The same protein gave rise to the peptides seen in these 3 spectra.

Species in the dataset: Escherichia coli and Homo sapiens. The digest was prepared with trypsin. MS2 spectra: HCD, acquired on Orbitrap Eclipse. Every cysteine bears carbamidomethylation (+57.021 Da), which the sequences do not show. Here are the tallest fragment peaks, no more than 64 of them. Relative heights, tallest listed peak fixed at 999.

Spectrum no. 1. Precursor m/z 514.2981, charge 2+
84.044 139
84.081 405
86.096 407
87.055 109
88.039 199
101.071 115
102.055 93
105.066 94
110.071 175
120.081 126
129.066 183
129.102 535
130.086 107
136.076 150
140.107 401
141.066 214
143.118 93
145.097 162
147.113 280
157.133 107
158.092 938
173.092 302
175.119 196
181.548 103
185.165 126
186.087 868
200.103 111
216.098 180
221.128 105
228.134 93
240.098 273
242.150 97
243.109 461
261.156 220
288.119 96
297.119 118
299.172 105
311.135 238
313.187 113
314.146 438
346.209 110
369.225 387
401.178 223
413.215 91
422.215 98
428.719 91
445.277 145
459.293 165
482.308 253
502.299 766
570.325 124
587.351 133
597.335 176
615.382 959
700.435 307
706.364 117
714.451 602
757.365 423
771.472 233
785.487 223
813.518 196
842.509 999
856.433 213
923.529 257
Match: NAGAVIGK[+56.0262]GGK, very likely
Labelled peaks:
84.044 139 n/a
84.081 405 imm(K-NH3)
86.096 407 imm(L/I)
87.055 109 a1
88.039 199 n/a
101.071 115 internal-AG-CO
102.055 93 n/a
105.066 94 n/a
110.071 175 n/a
120.081 126 n/a
129.066 183 internal-AG
129.102 535 y1-H2O
130.086 107 y1-NH3
136.076 150 n/a
140.107 401 n/a
141.066 214 n/a
143.118 93 n/a
145.097 162 n/a
147.113 280 y1
157.133 107 n/a
158.092 938 a2
173.092 302 n/a
175.119 196 n/a
181.548 103 n/a
185.165 126 n/a
186.087 868 b2
200.103 111 internal-AGA
216.098 180 n/a
221.128 105 n/a
228.134 93 internal-GAV
240.098 273 n/a
242.150 97 internal-GK[+56.0262]
243.109 461 b3
261.156 220 y3
288.119 96 n/a
297.119 118 b4-NH3
299.172 105 internal-GK[+56.0262]G
311.135 238 n/a
313.187 113 n/a
314.146 438 b4
346.209 110 n/a
369.225 387 n/a
401.178 223 n/a
413.215 91 b5
422.215 98 n/a
428.719 91 n/a
445.277 145 y4
459.293 165 n/a
482.308 253 n/a
502.299 766 y5
570.325 124 n/a
587.351 133 n/a
597.335 176 n/a
615.382 959 y6
700.435 307 n/a
706.364 117 n/a
714.451 602 y7
757.365 423 n/a
771.472 233 n/a
785.487 223 y8
813.518 196 n/a
842.509 999 y9
856.433 213 n/a
923.529 257 n/a

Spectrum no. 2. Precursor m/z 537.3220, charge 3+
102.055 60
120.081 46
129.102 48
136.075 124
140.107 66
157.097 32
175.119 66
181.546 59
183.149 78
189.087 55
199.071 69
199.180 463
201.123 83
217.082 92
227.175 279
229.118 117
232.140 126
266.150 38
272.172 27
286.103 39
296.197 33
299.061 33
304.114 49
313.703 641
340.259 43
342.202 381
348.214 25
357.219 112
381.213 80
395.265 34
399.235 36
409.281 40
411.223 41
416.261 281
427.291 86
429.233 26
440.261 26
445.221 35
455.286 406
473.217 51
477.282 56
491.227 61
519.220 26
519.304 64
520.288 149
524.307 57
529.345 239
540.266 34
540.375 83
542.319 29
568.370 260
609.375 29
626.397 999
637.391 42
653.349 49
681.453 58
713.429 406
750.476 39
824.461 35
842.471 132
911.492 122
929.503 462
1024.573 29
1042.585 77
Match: IILDLISESPIK[+56.0262]GR, very likely
Labelled peaks:
102.055 60 imm(E)
120.081 46 n/a
129.102 48 n/a
136.075 124 n/a
140.107 66 n/a
157.097 32 n/a
175.119 66 y1
181.546 59 n/a
183.149 78 n/a
189.087 55 internal-SE-CO
199.071 69 internal-SE-H2O
199.180 463 a2
201.123 83 internal-IS
217.082 92 internal-SE
227.175 279 b2
229.118 117 internal-LD
232.140 126 y2
266.150 38 n/a
272.172 27 n/a
286.103 39 internal-SES-H2O
296.197 33 n/a
299.061 33 n/a
304.114 49 internal-SES
313.703 641 y5²⁺
340.259 43 b3
342.202 381 internal-ILD
348.214 25 y6-H2O²⁺
357.219 112 y6²⁺
381.213 80 n/a
395.265 34 internal-PIK[+56.0262]
399.235 36 y3-NH3
409.281 40 n/a
411.223 41 n/a
416.261 281 y3
427.291 86 a4
429.233 26 internal-DLIS
440.261 26 n/a
445.221 35 n/a
455.286 406 b4
473.217 51 n/a
477.282 56 n/a
491.227 61 n/a
519.220 26 n/a
519.304 64 n/a
520.288 149 n/a
524.307 57 n/a
529.345 239 y4
540.266 34 n/a
540.375 83 a5
542.319 29 n/a
568.370 260 b5
609.375 29 y5-NH3
626.397 999 y5
637.391 42 n/a
653.349 49 n/a
681.453 58 b6
713.429 406 y6
750.476 39 b7-H2O
824.461 35 y7-H2O
842.471 132 y7
911.492 122 y8-H2O
929.503 462 y8
1024.573 29 y9-H2O
1042.585 77 y9

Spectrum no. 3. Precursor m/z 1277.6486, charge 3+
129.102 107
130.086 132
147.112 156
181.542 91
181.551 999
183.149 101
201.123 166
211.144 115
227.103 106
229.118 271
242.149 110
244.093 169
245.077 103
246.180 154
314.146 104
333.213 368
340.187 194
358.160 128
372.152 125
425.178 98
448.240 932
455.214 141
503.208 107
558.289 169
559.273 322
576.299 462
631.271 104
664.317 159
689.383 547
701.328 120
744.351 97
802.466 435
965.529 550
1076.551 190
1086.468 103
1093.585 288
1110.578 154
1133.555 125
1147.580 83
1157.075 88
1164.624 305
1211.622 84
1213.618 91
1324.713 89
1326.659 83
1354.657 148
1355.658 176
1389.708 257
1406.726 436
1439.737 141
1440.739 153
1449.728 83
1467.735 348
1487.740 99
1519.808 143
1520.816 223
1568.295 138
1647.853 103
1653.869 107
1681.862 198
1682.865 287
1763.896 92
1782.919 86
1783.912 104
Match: IDEPLEGSEDRIITITGTQDQIQNAQYLLQN[+0.9840]SVK, near certain
Labelled peaks:
129.102 107 y1-H2O
130.086 132 y1-NH3
147.112 156 y1
181.542 91 n/a
181.551 999 n/a
183.149 101 internal-PL-CO
201.123 166 a2
211.144 115 internal-PL
227.103 106 internal-EP
229.118 271 b2
242.149 110 internal-QI
244.093 169 internal-QD
245.077 103 internal-DE
246.180 154 y2
314.146 104 internal-QNA
333.213 368 y3
340.187 194 internal-EPL
358.160 128 b3
372.152 125 internal-QDQ
425.178 98 n/a
448.240 932 y4
455.214 141 b4
503.208 107 n/a
558.289 169 y5-H2O
559.273 322 y5-NH3
576.299 462 y5
631.271 104 n/a
664.317 159 n/a
689.383 547 y6
701.328 120 n/a
744.351 97 n/a
802.466 435 y7
965.529 550 y8
1076.551 190 n/a
1086.468 103 n/a
1093.585 288 y9
1110.578 154 n/a
1133.555 125 n/a
1147.580 83 n/a
1157.075 88 n/a
1164.624 305 y10
1211.622 84 n/a
1213.618 91 n/a
1324.713 89 n/a
1326.659 83 a12
1354.657 148 b12
1355.658 176 b12 isotope
1389.708 257 y12-NH3
1406.726 436 y12
1439.737 141 a13
1440.739 153 a13 isotope
1449.728 83 b13-H2O
1467.735 348 b13
1487.740 99 n/a
1519.808 143 y13
1520.816 223 y13 isotope
1568.295 138 n/a
1647.853 103 n/a
1653.869 107 a15
1681.862 198 b15
1682.865 287 b15 isotope
1763.896 92 n/a
1782.919 86 b16
1783.912 104 b16 isotope

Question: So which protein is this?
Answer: Heterogeneous nuclear ribonucleoprotein K (HNRNPK, P61978, Homo sapiens).

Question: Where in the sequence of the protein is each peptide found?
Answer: NAGAVIGKGGK (53-63), IILDLISESPIKGR (208-221), IDEPLEGSEDRIITITGTQDQIQNAQYLLQNSVK (423-456).

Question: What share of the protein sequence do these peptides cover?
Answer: Covered residues: 59/463 (13%).